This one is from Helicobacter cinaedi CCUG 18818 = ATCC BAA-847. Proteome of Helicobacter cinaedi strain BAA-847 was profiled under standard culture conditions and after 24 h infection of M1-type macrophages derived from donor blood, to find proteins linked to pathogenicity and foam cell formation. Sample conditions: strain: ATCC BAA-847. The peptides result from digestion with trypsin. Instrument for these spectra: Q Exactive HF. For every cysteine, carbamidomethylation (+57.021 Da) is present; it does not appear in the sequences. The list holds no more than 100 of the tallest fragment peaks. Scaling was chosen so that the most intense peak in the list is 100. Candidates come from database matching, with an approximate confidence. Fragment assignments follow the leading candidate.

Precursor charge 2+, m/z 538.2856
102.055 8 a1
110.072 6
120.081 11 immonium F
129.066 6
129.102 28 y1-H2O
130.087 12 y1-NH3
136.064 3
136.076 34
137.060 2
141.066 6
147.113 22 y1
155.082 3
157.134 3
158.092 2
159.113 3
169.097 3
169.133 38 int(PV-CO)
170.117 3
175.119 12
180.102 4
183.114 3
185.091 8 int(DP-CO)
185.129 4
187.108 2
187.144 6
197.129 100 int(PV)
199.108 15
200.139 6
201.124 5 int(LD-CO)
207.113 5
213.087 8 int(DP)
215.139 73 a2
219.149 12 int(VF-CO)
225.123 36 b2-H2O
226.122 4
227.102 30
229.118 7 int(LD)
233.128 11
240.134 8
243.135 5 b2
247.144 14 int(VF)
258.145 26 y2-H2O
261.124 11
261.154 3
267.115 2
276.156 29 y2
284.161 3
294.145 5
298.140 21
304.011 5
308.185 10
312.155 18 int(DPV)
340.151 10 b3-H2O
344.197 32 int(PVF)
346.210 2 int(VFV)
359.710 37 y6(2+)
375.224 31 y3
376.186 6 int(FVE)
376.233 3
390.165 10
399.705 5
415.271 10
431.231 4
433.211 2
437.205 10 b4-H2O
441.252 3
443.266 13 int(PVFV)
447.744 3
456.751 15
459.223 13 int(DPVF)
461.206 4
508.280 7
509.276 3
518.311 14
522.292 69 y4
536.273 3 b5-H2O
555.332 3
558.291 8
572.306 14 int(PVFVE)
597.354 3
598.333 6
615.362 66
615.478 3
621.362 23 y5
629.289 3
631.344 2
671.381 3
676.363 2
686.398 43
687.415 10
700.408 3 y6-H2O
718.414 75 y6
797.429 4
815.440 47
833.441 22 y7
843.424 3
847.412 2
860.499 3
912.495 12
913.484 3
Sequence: ELDPVFVEK
Confidence in the match: near certain, 99%
Modifications: none
Molecular formula: C50H78N10O16
Calculated monoisotopic mass: 1074.5597 Da
Intensity explained: 60%
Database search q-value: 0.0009
Protein match: DUF3972 domain-containing protein (HCBAA847_0420, A0AAI8MHN8)
Neutral mass: 1074.557 Da
Order not shown by the fragments: E1-L2